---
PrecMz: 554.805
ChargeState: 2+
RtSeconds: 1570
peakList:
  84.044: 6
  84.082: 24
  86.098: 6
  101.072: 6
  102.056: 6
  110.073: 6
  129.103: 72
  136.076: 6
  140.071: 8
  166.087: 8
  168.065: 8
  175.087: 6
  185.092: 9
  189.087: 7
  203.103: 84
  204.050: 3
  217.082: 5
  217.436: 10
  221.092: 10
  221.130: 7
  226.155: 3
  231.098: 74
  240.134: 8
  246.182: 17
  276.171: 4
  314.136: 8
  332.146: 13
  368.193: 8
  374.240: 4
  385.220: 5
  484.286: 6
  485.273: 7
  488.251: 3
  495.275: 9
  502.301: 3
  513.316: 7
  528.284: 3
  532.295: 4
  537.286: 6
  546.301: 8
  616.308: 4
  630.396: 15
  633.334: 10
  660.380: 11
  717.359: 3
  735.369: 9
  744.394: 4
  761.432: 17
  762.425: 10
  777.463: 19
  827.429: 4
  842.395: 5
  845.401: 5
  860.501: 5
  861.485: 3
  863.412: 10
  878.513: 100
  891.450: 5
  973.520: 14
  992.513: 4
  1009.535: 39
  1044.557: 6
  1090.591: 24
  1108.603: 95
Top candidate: TETFKQQKV
Probability: 0.99
Mods: none
Monoisotopic mass: 1107.5924 Da
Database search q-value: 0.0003
Protein match: Long-chain fatty acid transport protein 3 (SLC27A3, Q5K4L6)
Position in protein: 631-639
Species: Homo sapiens
Neutral mass: 1107.595 Da
Peak assignments:
878.51: y7
1108.60: p
203.10: a2
231.10: b2
84.08: immonium K-17
777.46: y6
246.18: y2
630.40: y5
973.52: b8-18
332.15: b3
495.28: y8-18^2
735.37: b6
314.14: b3-18
485.27: y4-17
513.32: int(KQQK)
84.04: immonium E-18
484.29: y4-18
102.06: immonium E
101.07: immonium Q
385.22: int(KQQ)
860.50: y7-18
276.17: int(FK)
374.24: y3
717.36: b6-18
861.49: y7-17
502.30: y4

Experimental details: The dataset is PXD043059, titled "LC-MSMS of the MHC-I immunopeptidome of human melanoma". This one is from Homo sapiens. Conditions of this sample: extract: MHC class I immunoprecipitated peptides. Keep in mind that nobody digested this sample with a protease before measuring it. For these measurements the instrument was orbitrap.